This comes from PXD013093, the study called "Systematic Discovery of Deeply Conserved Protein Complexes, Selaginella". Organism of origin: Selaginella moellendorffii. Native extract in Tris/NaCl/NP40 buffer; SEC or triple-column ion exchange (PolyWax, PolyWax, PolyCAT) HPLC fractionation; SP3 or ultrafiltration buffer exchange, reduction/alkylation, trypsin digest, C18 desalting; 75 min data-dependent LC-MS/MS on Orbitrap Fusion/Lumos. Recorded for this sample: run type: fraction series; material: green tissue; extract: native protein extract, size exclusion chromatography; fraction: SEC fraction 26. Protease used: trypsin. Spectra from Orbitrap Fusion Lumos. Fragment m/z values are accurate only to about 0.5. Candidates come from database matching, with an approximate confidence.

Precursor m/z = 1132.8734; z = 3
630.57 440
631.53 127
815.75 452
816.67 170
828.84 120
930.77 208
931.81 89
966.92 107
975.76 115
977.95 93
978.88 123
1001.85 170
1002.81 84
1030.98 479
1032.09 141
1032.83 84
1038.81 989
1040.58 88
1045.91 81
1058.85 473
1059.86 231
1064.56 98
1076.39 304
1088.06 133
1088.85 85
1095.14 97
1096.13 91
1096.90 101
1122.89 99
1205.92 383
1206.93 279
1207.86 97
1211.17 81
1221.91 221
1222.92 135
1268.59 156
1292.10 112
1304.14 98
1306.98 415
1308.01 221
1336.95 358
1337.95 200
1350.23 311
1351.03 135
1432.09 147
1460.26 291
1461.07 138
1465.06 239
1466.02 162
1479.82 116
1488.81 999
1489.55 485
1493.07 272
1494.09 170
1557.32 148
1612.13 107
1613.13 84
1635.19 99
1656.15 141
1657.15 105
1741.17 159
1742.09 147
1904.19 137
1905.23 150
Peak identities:
630.57,y6
815.75,y8
930.77,y9
1001.85,y10
1058.85,y11
1205.92,y12
1306.98,y13
1493.07,y14
1656.15,y15
828.84,y15++
966.92,y17++
1030.98,y19++
1350.23,y24++
1432.09,y25++
1488.81,y27++
1038.81,y28+++
1076.39,y29+++
1096.90,b19++
631.53,y6 isotope
816.67,y8 isotope
931.81,y9 isotope
1002.81,y10 isotope
1059.86,y11 isotope
1206.93,y12 isotope
1308.01,y13 isotope
1494.09,y14 isotope
1657.15,y15 isotope
Best candidate: VALHGGYYN[+0.9840]FVDGAFEYWTFGADGKPGEISK
Assignment confidence: low, 50%